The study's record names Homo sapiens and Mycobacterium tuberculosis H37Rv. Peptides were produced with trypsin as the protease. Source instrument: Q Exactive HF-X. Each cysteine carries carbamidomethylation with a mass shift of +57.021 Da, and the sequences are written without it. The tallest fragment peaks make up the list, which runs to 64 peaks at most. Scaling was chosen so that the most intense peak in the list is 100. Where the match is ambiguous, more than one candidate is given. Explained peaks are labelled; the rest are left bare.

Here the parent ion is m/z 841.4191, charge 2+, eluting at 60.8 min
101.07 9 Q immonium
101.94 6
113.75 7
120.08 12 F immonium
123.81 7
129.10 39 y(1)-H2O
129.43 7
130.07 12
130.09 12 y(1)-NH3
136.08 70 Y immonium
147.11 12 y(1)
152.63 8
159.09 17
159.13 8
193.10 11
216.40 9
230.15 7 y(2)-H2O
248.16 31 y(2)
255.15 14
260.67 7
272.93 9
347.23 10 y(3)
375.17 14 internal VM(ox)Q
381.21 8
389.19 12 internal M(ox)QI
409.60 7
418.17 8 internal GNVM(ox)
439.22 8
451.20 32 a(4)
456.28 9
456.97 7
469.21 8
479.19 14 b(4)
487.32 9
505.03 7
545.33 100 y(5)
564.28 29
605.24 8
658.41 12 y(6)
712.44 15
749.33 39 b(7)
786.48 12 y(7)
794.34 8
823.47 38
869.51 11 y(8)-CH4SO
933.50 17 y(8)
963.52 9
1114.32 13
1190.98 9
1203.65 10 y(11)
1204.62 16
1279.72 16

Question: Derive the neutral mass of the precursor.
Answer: By the relation M = (m/z − 1.00728) × 2, M is 1680.824 Da.

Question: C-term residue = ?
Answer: K (lysine).

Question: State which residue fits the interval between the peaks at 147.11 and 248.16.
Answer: A residue mass of 101.05, that of threonine (T), matches the observed gap of 101.05.

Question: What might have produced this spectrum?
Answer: (pyro)-QFGYGNVM(ox)QIPTVTK 0.99

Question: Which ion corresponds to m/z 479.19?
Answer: m/z: 479.19 | Ion: b(4) | Description: the first 4 residues (QFGY), charge 1+